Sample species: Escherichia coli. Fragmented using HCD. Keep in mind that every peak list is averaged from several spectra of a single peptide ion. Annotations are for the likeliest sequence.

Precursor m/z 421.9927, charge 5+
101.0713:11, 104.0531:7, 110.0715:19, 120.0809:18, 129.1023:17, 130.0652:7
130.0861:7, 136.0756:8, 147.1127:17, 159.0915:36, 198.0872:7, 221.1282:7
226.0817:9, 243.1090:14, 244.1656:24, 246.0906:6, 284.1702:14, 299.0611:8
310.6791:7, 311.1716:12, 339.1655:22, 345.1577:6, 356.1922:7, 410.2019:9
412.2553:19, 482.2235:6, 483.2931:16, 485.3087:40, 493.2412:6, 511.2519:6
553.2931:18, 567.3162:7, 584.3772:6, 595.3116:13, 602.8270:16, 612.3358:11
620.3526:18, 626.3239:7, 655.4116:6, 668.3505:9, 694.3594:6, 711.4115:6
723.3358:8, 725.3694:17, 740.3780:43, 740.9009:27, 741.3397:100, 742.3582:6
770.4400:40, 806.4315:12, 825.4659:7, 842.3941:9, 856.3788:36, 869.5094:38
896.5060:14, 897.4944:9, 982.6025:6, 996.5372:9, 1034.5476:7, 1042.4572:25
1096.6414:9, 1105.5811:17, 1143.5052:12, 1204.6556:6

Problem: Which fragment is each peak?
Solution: 147.1127 y1 +K, 284.1702 y2 +H, 626.3239 y5 +ENV, 856.3788 y7 +DD, 1042.4572 y8 +W, 1143.5052 y9 +T, 243.1090 b2 +QN, 356.1922 b3 +L, 129.1023 y1-H2O, 130.0861 y1-NH3, 723.3358 y6-H2O, 226.0817 b2-NH3, 339.1655 b3-NH3, 410.2019 b4-NH3, 511.2519 b5-NH3, 101.0713 a1, 110.0715 imm. H, 120.0809 imm. F, 159.0915 imm. W

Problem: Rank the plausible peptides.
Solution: QNLATFC[Carbamidomethyl]QTWDDENVHK (confident)